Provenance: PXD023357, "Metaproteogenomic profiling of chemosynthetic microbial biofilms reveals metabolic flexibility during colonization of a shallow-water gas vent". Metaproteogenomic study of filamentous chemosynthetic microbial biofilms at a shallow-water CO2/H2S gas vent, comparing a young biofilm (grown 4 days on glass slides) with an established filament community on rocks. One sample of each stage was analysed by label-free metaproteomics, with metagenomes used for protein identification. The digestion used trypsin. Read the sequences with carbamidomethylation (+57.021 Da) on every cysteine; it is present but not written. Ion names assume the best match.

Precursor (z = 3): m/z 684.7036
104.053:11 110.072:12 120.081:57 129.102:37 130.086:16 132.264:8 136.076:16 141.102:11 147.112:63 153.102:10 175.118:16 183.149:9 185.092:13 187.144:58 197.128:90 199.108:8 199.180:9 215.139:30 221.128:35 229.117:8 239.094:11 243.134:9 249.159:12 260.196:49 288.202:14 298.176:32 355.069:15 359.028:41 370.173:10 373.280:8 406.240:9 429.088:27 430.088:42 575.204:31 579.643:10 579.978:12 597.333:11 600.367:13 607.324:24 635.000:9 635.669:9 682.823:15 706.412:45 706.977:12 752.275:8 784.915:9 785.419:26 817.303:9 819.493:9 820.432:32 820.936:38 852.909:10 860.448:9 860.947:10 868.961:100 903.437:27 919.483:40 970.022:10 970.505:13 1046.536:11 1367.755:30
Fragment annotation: no assignments
Assignment: no peptide assigned
Observed mass: 2051.089 Da